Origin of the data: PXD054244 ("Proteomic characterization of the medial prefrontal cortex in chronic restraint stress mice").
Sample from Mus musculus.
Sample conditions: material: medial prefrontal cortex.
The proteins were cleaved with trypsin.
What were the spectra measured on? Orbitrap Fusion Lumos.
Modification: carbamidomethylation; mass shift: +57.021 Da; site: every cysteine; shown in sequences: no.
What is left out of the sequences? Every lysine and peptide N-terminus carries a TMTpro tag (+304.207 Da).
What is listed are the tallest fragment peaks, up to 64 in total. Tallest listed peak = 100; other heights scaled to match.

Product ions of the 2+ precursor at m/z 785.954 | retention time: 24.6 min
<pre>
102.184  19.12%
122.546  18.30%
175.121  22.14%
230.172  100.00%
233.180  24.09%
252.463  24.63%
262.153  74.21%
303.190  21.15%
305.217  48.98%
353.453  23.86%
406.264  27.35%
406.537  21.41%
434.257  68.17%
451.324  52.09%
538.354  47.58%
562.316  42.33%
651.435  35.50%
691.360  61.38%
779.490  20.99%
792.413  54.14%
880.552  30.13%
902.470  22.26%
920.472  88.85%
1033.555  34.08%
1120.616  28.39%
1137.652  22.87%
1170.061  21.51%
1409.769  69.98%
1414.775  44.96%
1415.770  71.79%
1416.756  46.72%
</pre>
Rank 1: EQETQISK (0.99)
Calculated mass: 1569.8859 Da
Intensity explained: 53%
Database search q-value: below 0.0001
Neutral mass: 1569.893 Da
Residues whose order the peaks leave open: none
Fragment annotation:
<pre>
102.184  19.12% ?
122.546  18.30% ?
175.121  22.14% ?
230.172  100.00% ?
233.180  24.09% ?
252.463  24.63% ?
262.153  74.21% ?
303.190  21.15% ?
305.217  48.98% tag ion
353.453  23.86% ?
406.264  27.35% a_1
406.537  21.41% ?
434.257  68.17% b_1
451.324  52.09% y_1
538.354  47.58% y_2
562.316  42.33% b_2
651.435  35.50% y_3
691.360  61.38% b_3
779.490  20.99% y_4
792.413  54.14% b_4
880.552  30.13% y_5
902.470  22.26% b_5-H2O
920.472  88.85% b_5
1033.555  34.08% b_6
1120.616  28.39% y_7-NH3
1137.652  22.87% y_7
1170.061  21.51% ?
1409.769  69.98% ?
1414.775  44.96% ?
1415.770  71.79% ?
1416.756  46.72% ?
</pre>